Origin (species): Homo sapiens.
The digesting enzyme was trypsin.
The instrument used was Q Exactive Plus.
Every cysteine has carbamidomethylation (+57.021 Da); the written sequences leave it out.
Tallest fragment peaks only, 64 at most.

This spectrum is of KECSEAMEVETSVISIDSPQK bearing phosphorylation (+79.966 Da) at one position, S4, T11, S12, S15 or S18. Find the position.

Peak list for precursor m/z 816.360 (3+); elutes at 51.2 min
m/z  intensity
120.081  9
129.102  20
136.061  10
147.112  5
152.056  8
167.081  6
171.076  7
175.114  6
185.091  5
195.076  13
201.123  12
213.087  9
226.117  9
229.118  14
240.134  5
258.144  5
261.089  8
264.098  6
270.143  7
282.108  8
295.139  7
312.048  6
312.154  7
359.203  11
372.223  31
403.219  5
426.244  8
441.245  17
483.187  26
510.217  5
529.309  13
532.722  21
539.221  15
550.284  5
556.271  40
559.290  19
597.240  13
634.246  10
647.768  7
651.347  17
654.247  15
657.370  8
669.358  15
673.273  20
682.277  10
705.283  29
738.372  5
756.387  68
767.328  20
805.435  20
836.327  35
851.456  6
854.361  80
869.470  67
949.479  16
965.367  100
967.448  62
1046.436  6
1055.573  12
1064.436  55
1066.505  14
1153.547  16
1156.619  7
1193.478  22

Compatible with y4 at 539.221, y5 at 654.247 and y6 at 767.328: S18. Not compatible: S15. A modification at S18 accounts for y6 at 767.328, y7 at 854.361 and y8 at 967.448, whereas one at S12 does not. y6 at 767.328, y7 at 854.361 and y8 at 967.448 can be matched with the modification on S18, but not with it on T11. Assigned site S18: KECSEAMEVETSVISIDS(+79.97)PQK.

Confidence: 99%
Matched peaks:
ion	m/z
y1-H2O	129.102
y1	147.112
int. IS	201.123
int. PQ	226.117
int. EV	229.118
b2-H2O	240.134
b2	258.144
int. ME	261.089
y3	372.223
y4-H3PO4	441.245
b8²⁺	483.187
b9²⁺	532.722
y4	539.221
y5-H3PO4	556.271
b10²⁺	597.240
b5	634.246
b11²⁺	647.768
y5	654.247
y6-H3PO4	669.358
b12-H2O²⁺	682.277
b6	705.283
y7-H3PO4	756.387
y6	767.328
b7	836.327
y7	854.361
y8-H3PO4	869.470
b8	965.367
y8	967.448
b9-H2O	1046.436
y10-H3PO4	1055.573
b9	1064.436
y9	1066.505
y10	1153.547
y11-H3PO4	1156.619
b10	1193.478